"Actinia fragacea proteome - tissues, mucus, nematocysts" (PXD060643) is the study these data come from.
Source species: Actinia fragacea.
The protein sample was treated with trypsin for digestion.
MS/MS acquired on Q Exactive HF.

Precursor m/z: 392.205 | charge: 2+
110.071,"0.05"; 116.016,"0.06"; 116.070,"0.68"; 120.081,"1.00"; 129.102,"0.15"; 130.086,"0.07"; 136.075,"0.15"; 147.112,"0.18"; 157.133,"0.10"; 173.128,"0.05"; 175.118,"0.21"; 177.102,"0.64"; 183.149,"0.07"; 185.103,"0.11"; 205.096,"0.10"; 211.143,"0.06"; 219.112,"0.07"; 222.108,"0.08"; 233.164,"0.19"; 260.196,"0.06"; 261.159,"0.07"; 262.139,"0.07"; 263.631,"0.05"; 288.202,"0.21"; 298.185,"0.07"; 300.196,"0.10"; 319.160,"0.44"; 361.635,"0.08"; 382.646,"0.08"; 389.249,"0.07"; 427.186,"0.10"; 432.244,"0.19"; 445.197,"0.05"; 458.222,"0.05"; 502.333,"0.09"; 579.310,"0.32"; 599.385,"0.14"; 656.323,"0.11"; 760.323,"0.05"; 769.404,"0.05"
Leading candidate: GFFIGDK
ID confidence: 99%
Modified residues: none
Explained intensity: 53%
Cleavages seen: 5 of 6
Source protein: Hematopoietic prostaglandin D synthase-like (LOC116306876, A0A6P8J6B4)
Measured neutral mass: 782.395 Da
Order taken from the database: G1-F2
Peak identities:
110.071,"0.05" (?); 116.016,"0.06" (?); 116.070,"0.68" (?); 120.081,"1.00" (imm(F)); 129.102,"0.15" (y1-18); 130.086,"0.07" (y1-17); 136.075,"0.15" (?); 147.112,"0.18" (y1); 157.133,"0.10" (?); 173.128,"0.05" (?); 175.118,"0.21" (?); 177.102,"0.64" (a2); 183.149,"0.07" (?); 185.103,"0.11" (?); 205.096,"0.10" (b2); 211.143,"0.06" (?); 219.112,"0.07" (?); 222.108,"0.08" (?); 233.164,"0.19" (FI-28 internal); 260.196,"0.06" (?); 261.159,"0.07" (FI internal); 262.139,"0.07" (y2); 263.631,"0.05" (?); 288.202,"0.21" (?); 298.185,"0.07" (?); 300.196,"0.10" (?); 319.160,"0.44" (y3); 361.635,"0.08" (?); 382.646,"0.08" (?); 389.249,"0.07" (?); 427.186,"0.10" (?); 432.244,"0.19" (y4); 445.197,"0.05" (?); 458.222,"0.05" (?); 502.333,"0.09" (?); 579.310,"0.32" (y5); 599.385,"0.14" (?); 656.323,"0.11" (?); 760.323,"0.05" (?); 769.404,"0.05" (?)